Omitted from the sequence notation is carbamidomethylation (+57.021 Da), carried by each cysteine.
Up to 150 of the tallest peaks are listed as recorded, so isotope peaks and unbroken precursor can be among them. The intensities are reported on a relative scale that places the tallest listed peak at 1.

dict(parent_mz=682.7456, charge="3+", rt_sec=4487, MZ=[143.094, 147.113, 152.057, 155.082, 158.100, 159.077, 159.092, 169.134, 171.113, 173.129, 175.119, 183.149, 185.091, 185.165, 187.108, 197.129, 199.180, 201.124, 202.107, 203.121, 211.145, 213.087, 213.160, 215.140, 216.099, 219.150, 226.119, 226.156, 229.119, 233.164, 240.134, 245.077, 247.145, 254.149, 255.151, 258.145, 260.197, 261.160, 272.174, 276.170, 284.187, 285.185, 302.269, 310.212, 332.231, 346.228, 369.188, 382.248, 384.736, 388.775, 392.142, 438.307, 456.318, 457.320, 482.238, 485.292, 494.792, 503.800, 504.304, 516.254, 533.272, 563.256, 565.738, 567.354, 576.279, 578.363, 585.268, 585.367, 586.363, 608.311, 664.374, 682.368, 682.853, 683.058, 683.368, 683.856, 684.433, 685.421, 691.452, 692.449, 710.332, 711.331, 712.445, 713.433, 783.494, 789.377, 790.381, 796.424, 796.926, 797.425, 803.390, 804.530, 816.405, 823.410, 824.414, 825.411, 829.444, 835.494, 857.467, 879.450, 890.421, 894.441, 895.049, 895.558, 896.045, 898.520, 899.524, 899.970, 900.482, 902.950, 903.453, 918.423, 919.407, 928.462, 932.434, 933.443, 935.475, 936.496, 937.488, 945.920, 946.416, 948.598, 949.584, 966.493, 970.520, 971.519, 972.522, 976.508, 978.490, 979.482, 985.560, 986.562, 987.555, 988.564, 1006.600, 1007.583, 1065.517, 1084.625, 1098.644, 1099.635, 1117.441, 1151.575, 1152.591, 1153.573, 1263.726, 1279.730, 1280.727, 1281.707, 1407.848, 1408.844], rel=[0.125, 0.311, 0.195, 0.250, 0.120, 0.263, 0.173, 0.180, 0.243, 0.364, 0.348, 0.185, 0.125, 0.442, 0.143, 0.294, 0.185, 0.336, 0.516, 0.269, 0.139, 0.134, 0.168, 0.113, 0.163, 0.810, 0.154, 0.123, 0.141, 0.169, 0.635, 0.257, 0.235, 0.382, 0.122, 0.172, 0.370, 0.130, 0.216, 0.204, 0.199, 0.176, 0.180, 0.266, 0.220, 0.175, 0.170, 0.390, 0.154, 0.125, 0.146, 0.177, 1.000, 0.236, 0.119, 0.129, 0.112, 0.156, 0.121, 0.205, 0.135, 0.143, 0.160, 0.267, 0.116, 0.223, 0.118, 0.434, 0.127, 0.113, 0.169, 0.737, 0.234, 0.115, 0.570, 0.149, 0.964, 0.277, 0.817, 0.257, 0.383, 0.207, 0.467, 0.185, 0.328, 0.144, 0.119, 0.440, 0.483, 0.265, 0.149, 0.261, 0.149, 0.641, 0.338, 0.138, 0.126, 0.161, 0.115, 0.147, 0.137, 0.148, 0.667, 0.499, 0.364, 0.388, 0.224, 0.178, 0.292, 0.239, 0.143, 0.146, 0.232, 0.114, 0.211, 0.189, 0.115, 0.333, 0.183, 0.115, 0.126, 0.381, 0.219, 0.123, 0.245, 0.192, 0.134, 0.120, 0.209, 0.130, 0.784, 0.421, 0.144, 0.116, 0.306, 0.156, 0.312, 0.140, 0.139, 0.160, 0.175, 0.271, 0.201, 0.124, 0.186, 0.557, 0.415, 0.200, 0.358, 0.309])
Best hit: ASVPGVKPVIISDVVEPVLK [very high]
Modifications: none; Cleavages seen: 13 of 19; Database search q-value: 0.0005; Protein match: Oxidoreductase, NAD-binding, myo-inositol 2-dehydrogenase (Esi_0110_0059, D7FHR9); Location: 46-65; Organism: Ectocarpus siliculosus; Precursor neutral mass: 2045.215 Da; Termini: one end was not made by the enzyme
Identified fragments: 147.113 = y1, 260.197 = y2, 456.318 = y4, 585.367 = y5, 684.433 = y6, 783.494 = y7, 898.520 = y8, 985.560 = y9, 1098.644 = y10, 1407.848 = y13, 895.049 = y17^2, 159.077 = b2, 258.145 = b3, 835.494 = b9, 948.598 = b10, 1263.726 = b13, 438.307 = y4-H2O, 567.354 = y5-H2O, 240.134 = b3-H2O, 254.149 = int VPG, 310.212 = int PVI, 382.248 = int PGVK, 578.363 = int PGVKPV, 255.151 = int VPG M+1, 457.320 = y4 M+1, 895.558 = y17^2 M+1, 899.524 = y8 M+1, 986.562 = y9 M+1, 1408.844 = y13 M+1

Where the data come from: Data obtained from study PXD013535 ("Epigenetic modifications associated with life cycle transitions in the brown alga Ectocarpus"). Species sampled: Ectocarpus siliculosus. The sample: strain: Ec32; material: histones from isolated nuclei; extract: acid-extracted histones, SDS-PAGE gel band, protease digest. Digestion of the proteins employed trypsin. Run on Q Exactive HF-X, fragmented with HCD.